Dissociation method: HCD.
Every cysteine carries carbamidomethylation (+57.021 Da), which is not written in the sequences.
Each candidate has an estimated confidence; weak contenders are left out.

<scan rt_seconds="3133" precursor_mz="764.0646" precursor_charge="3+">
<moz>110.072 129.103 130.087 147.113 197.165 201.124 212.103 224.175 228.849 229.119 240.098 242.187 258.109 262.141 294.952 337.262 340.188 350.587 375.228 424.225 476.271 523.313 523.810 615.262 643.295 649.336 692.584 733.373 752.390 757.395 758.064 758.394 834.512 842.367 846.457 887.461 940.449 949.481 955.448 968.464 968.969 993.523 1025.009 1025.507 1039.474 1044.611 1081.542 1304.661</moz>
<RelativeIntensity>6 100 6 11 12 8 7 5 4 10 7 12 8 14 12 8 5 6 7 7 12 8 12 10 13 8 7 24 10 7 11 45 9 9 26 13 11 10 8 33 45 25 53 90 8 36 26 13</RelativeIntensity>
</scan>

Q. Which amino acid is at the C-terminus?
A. K = lysine.

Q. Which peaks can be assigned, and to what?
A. {"y1": 147.11, "y2": 262.14, "y3": 375.23, "y4": 476.27, "y6": 733.37, "y7": 846.46, "y8": 993.52, "y11": 1304.66, "y17^2": 968.46, "y18^2": 1025.01, "y19^2": 1081.54, "b2": 242.19, "b8": 887.46, "b12^2": 649.34, "y1-18": 129.10, "y1-17": 130.09, "y13-18^2": 757.40, "b2-18": 224.18, "b3-18": 337.26, "b17-18^2": 949.48, "parent-18^3": 758.06, "parent-17^3": 758.39, "internal LD-28": 201.12, "internal LD": 229.12, "internal EQ-18": 240.10, "internal EQ": 258.11, "imm H": 110.07, "y17^2 isotope": 968.97, "y18^2 isotope": 1025.51}

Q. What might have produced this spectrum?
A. KLLGSMEQVSSHFLEQTLDK
Reliability: firm, 99%

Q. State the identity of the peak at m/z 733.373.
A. The m/z 733.373 peak is y6, meaning the last 6 residues (EQTLDK), charge 1+.

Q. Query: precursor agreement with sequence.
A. The deviation from the calculated m/z of 764.0631 is +2.0 ppm.